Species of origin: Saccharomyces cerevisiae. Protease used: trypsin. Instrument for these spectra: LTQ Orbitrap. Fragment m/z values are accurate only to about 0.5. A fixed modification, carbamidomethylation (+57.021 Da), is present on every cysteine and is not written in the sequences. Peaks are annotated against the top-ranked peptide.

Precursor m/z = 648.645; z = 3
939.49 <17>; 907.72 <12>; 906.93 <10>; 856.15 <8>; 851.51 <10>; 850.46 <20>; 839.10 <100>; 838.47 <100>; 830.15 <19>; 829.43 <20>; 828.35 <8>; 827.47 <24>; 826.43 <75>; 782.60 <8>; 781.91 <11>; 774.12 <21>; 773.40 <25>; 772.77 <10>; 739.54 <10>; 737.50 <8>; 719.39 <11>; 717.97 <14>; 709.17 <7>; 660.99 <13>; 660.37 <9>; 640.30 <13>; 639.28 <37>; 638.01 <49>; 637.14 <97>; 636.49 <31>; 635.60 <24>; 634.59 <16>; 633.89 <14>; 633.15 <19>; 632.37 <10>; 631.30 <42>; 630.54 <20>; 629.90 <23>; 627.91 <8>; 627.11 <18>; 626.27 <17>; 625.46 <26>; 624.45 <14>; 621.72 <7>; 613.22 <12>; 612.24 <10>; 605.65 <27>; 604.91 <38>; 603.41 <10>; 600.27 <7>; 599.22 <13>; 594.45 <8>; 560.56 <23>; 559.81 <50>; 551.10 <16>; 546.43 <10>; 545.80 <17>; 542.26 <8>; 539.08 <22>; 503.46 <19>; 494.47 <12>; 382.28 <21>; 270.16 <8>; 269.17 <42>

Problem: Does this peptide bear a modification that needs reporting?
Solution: The answer is no.

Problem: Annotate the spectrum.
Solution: 739.54 = y6 | 826.43 = y7 | 939.49 = y8 | 539.08 = y9++ | 660.37 = y11++ | 717.97 = y12++ | 781.91 = y13++ | 838.47 = y14++ | 906.93 = y15++ | 269.17 = b2 | 382.28 = b3 | 503.46 = b8++ | 559.81 = b9++ | 603.41 = b10++ | 719.39 = b12++ | 856.15 = b14++ | 850.46 = b7-H2O | 494.47 = b8-H2O++ | 827.47 = y7 M+1 | 851.51 = b7-H2O M+1

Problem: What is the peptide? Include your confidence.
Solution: MHLQDKDHISTMCLSK 99%

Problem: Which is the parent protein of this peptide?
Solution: Translation initiation factor eIF2B subunit epsilon (GCD6, P32501), residues 155 to 170.

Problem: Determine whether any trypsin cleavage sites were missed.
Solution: 1 in total, after K6.

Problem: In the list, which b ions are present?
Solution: b2, b3, b8, b9, b10, b12 and b14.

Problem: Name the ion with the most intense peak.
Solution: m/z 838.47 is assigned as y14++, that is, the last 14 residues (LQDKDHISTMCLSK), charge 2+.